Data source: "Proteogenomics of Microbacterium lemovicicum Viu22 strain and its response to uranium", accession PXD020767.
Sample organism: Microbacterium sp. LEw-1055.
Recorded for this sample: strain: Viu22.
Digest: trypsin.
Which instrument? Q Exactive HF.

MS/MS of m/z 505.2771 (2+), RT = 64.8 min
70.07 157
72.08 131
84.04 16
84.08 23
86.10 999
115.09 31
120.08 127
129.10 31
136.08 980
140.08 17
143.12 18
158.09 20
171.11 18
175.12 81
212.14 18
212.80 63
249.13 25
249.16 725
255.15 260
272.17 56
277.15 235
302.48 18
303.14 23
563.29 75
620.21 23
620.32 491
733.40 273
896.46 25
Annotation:
P immonium 70.07
L/I immonium 86.10
F immonium 120.08
Y immonium 136.08
internal IG-CO 143.12
y1-NH3 158.09
internal IG 171.11
y1 175.12
a2 249.16
y2-NH3 255.15
y2 272.17
b2 277.15
y5 563.29
y6 620.32
y7 733.40
y8 896.46
Proposed sequence: LYIGGSFPR
Estimated confidence: 99%
Mods: none; Chemical formula: C48H72N12O12; Theoretical neutral mass: 1008.5393 Da; Error: +0.4 ppm; Explained intensity: 92%; Bonds covered: 6 of 8; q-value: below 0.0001; Stretches of unproven order: G5-F7